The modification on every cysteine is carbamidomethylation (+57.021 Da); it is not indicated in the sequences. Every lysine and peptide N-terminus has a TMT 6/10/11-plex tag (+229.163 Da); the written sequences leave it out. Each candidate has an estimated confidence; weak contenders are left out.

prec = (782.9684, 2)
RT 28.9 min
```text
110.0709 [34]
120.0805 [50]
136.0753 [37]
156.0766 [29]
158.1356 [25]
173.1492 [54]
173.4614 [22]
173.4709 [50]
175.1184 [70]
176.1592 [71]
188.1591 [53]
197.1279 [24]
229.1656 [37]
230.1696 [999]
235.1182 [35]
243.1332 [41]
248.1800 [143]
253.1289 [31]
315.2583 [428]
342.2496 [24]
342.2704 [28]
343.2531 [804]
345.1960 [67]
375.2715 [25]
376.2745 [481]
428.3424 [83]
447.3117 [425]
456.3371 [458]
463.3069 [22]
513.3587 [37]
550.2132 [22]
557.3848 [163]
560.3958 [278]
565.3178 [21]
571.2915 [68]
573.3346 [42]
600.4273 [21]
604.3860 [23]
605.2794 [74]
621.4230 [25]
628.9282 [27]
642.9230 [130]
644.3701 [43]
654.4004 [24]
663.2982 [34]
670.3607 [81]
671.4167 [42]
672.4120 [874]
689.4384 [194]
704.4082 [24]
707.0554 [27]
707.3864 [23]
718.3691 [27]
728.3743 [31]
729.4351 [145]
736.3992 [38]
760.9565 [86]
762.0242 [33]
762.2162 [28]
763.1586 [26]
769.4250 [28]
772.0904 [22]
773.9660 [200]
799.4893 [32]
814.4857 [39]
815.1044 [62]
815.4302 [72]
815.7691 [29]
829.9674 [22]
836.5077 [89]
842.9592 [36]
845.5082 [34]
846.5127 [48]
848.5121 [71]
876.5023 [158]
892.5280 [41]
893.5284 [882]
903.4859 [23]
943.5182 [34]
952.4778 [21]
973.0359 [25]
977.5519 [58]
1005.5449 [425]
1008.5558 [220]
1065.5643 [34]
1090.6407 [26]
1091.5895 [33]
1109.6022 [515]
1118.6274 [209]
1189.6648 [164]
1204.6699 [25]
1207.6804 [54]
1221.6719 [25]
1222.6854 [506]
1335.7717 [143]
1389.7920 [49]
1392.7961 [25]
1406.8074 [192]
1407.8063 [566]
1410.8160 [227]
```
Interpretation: IITDGFEIAK (confidence 99%)
Elemental formula: C67[13C]8H123N13[15N]2O20
Calculated mass: 1563.9278 Da
Precursor mass error: -3.5 ppm
Cleavages seen: 9 of 9
Protein's organism: Chaetomium thermophilum
Interpreted peaks: {"230.17": "whole tag", "893.53": "y6", "672.41": "b4", "343.25": "b1", "1109.60": "y8", "1222.69": "y9", "376.27": "y1", "456.34": "b2", "315.26": "a1", "447.31": "y2", "1005.54": "b7", "560.40": "y3", "1008.56": "y7", "1118.63": "b8", "773.97": "parent-H2O++", "689.44": "y4", "1189.66": "b9", "557.38": "b3", "876.50": "b6", "729.44": "b5", "836.51": "y5", "428.34": "a2", "848.51": "a6", "977.55": "a7", "120.08": "imm(F)", "243.13": "internal-EI", "1091.59": "y8-H2O", "1204.67": "y9-H2O", "654.40": "b4-H2O"}

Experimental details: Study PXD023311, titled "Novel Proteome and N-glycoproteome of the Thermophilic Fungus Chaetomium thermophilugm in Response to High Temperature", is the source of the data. This sample is of Thermochaetoides thermophila origin. The sample: strain: CGMCC 3.17990; material: mycelium; medium: CCM medium; time: 3 days growth; temperature: 30, 50 and 55 °C mixed in one TMT set; fraction: 6. Proteolysis was carried out with trypsin. Instrument and fragmentation method: Q Exactive Plus, HCD.